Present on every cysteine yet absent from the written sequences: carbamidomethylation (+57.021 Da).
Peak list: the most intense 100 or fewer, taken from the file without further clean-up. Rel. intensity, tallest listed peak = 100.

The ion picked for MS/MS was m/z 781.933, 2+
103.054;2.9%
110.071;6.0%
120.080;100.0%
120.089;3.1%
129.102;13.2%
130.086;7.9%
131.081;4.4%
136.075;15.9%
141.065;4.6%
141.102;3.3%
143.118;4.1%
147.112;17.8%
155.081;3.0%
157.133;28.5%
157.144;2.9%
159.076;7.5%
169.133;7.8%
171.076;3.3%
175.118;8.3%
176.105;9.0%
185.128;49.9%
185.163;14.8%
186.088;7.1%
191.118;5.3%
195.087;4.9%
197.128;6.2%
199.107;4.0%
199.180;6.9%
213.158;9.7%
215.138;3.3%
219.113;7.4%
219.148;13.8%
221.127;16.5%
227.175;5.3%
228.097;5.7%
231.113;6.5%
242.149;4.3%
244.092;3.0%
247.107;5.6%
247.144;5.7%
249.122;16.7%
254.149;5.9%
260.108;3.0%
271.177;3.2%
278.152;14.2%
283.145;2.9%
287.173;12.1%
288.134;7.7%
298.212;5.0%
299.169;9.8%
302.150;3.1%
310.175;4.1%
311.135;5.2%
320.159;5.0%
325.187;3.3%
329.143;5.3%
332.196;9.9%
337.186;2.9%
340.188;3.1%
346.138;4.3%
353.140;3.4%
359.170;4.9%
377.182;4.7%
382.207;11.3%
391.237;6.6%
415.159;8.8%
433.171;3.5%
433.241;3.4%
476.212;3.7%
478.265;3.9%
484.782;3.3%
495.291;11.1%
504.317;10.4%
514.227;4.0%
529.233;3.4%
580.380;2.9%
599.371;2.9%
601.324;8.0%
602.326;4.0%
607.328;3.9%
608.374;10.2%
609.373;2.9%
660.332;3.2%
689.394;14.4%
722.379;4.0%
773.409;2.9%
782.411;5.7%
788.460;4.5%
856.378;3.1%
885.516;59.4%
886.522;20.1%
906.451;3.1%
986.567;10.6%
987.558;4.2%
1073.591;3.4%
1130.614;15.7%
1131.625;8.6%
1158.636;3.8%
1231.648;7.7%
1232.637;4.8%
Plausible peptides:
#1 IAFTGSTPVGQLIMK [confident]
Chemical formula: C71H119N17O20S; Matched intensity: 69%; Bond coverage: 12 of 14; Neutral mass: 1561.851 Da
Annotated peaks: 120.080 (imm F), 129.102 (y1-H2O), 130.086 (y1-NH3), 131.081 (internal-TG-CO), 141.065 (internal-TG-H2O), 147.112 (y1), 157.133 (a2), 159.076 (internal-TG), 169.133 (internal-PV-CO), 185.128 (b2), 186.088 (internal-GQ), 191.118 (internal-AF-CO), 197.128 (internal-PV), 199.107 (internal-TP), 199.180 (internal-LI-CO), 219.113 (internal-AF), 221.127 (internal-FT-CO), 227.175 (internal-LI), 231.113 (internal-FT-H2O), 242.149 (internal-QL), 249.122 (internal-FT), 254.149 (internal-PVG), 278.152 (y2), 299.169 (internal-GQL), 302.150 (internal-AFT-H2O), 320.159 (internal-AFT), 332.196 (b3), 377.182 (internal-AFTG), 382.207 (internal-PVGQ), 391.237 (y3), 433.241 (b4), 484.782 (y9-H2O^2), 495.291 (internal-PVGQL), 504.317 (y4), 607.328 (y12-H2O^2), 608.374 (internal-PVGQLI), 609.373 (internal-PVGQLI 13C), 660.332 (b7-H2O), 689.394 (y6), 773.409 (parent-NH3^2), 788.460 (y7), 885.516 (y8), 886.522 (y8 13C), 986.567 (y9), 1073.591 (y10), 1130.614 (y11), 1131.625 (y11 13C), 1231.648 (y12)

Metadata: Protein digestion was performed with trypsin. Mass spectrometer: Q Exactive. Fragmentation method: HCD.